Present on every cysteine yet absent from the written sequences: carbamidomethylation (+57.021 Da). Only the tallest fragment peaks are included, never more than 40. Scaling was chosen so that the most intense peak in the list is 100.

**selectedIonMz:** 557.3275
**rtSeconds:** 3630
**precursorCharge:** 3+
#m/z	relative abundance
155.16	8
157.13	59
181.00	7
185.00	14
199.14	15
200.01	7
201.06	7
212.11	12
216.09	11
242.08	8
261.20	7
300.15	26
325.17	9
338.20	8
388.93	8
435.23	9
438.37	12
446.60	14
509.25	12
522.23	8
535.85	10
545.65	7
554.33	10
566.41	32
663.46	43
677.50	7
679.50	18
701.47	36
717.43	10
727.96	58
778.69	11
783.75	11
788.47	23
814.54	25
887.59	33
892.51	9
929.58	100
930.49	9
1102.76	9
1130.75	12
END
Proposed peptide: SQEGR[Label:13C(6)15N(4)]PVQVIGALIGK[Label:13C(6)15N(2)], probability 99%
Mods: a heavy SILAC label on R5 and a heavy SILAC label on K16 | Elemental formula: C60[13C]12H126N16[15N]6O22 | Monoisotopic mass: 1668.9642 Da | Precursor mass error: -2.1 ppm | Cleavages seen: 11 of 15 | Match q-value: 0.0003 | From protein: COP9 signalosome complex subunit 6 (COPS6, Q7L5N1) | Protein positions: 60-75 | Organism: Homo sapiens | Residues whose order the peaks leave open: S1-Q2, G4-R5, P6-Q8
Fragment matches:
y1: 155.16
b2-NH3: 199.14
y2: 212.11
b2: 216.09
y3: 325.17
y4: 438.37
b8^2: 446.60
y5: 509.25
y6: 566.41
y13^2: 663.46
y7: 679.50
y14^2: 727.96
b8: 892.51
y11: 1102.76

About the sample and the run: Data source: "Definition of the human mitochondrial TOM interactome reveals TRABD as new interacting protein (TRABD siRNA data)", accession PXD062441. This sample is of Homo sapiens origin. Recorded for this sample: strain: HEK293 Flp-In T-REx; material: whole cell lysate; medium: SILAC DMEM high glucose with 10% dialyzed FBS; time: 72 h after siRNA transfection; silac mix: TRABD siRNA versus non-targeting siRNA. The digesting enzyme was trypsin. The instrument in this experiment was Orbitrap Ascend; ions were fragmented by HCD. The fragment scans are low resolution (about ±0.5 m/z).